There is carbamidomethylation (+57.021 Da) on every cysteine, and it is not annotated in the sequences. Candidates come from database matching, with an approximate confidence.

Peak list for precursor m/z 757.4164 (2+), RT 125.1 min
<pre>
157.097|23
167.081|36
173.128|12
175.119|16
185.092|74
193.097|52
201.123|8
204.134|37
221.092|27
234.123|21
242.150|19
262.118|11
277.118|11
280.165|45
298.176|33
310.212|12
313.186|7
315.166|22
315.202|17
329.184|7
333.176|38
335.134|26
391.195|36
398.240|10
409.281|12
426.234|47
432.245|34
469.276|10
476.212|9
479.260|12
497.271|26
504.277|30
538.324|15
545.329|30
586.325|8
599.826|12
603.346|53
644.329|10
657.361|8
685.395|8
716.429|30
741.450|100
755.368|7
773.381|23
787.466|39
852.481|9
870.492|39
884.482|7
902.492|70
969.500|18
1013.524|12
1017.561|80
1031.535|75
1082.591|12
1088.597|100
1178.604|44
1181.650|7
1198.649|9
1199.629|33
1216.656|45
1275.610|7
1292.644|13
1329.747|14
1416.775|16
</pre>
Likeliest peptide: PSIQAFEPVLVEGK (confident, 99%)
Calculated mass: 1512.8188 Da; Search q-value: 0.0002; Source protein: DNA-directed RNA polymerase subunit beta' (rpoC, O67763); Organism: Aquifex aeolicus; Precursor neutral mass: 1512.818 Da; Order not fixed by the main ion series: P8-V9, G13-K14
Labelled peaks: y10 at 1088.60, y7 at 741.45, y9 at 1017.56, b2 at 185.09, b4 at 426.23, y11 at 1216.66, b3-H2O at 280.17, y8 at 870.49, y3 at 333.18, y2 at 204.13, b2-H2O at 167.08, y4 at 432.25, y11-NH3 at 1199.63, b3 at 298.18, y5 at 545.33, b5 at 497.27, a2 at 157.10, b7 at 773.38, y3-H2O at 315.17, internal IQ at 242.15, b9 at 969.50, y13 at 1416.78, internal PVLVE at 538.32, y12 at 1329.75, internal SI-CO at 173.13, internal PVL at 310.21, b5-H2O at 479.26, y11-H2O 2+ at 599.83, internal PVLV at 409.28, b10 at 1082.59, internal FE at 277.12, a5 at 469.28, a4 at 398.24, y8-H2O at 852.48, internal QAFE at 476.21, y11-H2O at 1198.65, internal SI at 201.12, internal IQA at 313.19, b11 at 1181.65, internal SIQ at 329.18, b7-H2O at 755.37

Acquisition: Biological source: Aquifex aeolicus. The protein sample was treated with trypsin for digestion. MS/MS on Q Exactive, fragmentation by HCD.